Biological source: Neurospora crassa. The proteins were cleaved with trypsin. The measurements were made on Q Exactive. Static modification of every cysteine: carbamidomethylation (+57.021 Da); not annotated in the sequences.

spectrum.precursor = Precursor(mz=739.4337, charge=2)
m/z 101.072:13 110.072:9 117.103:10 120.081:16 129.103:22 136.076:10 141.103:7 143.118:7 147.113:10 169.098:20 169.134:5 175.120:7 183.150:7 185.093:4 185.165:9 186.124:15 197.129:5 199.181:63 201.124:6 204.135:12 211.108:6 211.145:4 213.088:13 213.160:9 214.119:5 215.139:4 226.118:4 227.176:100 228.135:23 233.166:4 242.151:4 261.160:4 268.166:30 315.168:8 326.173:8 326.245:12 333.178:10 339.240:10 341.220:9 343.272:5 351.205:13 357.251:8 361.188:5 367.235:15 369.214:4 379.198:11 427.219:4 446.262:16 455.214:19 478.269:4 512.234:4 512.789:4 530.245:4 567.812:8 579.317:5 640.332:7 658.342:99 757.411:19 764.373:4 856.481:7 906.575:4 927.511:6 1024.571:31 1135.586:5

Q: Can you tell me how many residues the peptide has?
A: 14 residues.

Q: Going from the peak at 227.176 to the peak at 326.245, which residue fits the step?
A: The step is 99.069; valine (V) has residue mass 99.068 and matches it.

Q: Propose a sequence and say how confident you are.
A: ILVQPAVVPDIEGK, high

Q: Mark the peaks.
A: y1 at 147.11 | y2 at 204.14 | y3 at 333.18 | y4 at 446.26 | y6 at 658.34 | y7 at 757.41 | y8 at 856.48 | y9 at 927.51 | y10 at 1024.57 | y10²⁺ at 512.79 | b2 at 227.18 | b3 at 326.25 | y1-H2O at 129.10 | y2-H2O at 186.12 | y3-H2O at 315.17 | y6-H2O at 640.33 | y11-H2O²⁺ at 567.81 | a2 at 199.18 | PA-CO internal at 141.10 | PA internal at 169.10 | VP-CO internal at 169.13 | PD-CO internal at 185.09 | LV-CO internal at 185.17 | VP internal at 197.13 | PD internal at 213.09 | LV internal at 213.16 | QP internal at 226.12 | VQ internal at 228.14 | PAV internal at 268.17 | PDI internal at 326.17 | LVQ internal at 341.22 | PAVV internal at 367.24 | PDIE internal at 455.21 | PDIEG internal at 512.23 | PAVVPD internal at 579.32 | imm Q at 101.07

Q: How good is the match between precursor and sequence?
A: m/z calculated: 739.4349. Resulting error: -1.6 ppm.